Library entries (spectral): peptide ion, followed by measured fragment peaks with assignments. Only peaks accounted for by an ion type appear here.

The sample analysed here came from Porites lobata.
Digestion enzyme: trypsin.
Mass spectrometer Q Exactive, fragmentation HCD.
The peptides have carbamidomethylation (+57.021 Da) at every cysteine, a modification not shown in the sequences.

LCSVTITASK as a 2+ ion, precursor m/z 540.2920
84.0814	88	immonium K-17
86.0970	999	immonium L/I
129.1023	260	y1-18
130.0863	71	y1-17
133.0431	53	immonium C(cam)
147.1127	144	y1
234.1445	79	y2
246.1270	98	a2
274.1216	188	b2
305.1819	50	y3
361.1534	36	b3
394.7294	80	y8-18(2+)
406.2292	110	y4
483.7477	40	y9(2+)
519.3161	35	y5
620.3613	130	y6
719.4280	74	y7
806.4614	308	y8
966.4904	64	y9
ID confidence: 99%

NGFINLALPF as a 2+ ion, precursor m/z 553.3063
86.0970	436	immonium L/I
120.0809	224	immonium F
166.0863	30	y1
172.0717	33	b2
228.1341	63	internal IN
263.1388	999	y2
291.1413	38	a3
299.1708	56	internal NLA
319.1395	102	b3
341.2161	28	internal INL
376.2237	30	y3
412.2553	27	internal INLA
642.3239	26	b6-17
713.3605	31	b7-17
730.3877	26	b7
ID confidence: 98%